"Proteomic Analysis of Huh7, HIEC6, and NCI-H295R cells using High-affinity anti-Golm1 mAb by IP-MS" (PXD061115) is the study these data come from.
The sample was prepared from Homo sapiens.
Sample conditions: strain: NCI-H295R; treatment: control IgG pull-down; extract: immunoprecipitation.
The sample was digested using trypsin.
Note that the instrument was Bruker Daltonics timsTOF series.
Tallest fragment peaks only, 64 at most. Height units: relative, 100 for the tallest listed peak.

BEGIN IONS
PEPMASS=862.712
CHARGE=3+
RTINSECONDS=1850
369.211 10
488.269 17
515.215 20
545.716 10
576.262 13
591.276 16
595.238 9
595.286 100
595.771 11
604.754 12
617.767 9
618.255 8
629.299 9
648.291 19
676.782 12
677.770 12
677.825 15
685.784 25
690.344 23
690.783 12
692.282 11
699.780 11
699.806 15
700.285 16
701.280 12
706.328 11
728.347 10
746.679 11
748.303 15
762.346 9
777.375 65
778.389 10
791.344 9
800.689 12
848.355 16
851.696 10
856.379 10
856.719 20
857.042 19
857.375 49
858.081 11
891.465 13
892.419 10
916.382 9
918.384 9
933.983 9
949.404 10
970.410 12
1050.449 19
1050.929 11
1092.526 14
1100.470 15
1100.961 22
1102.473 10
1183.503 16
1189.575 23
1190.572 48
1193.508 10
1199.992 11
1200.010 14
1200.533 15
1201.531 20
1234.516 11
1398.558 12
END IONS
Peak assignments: nothing assigned
Putative peptide: none found
Measured neutral mass: 2585.114 Da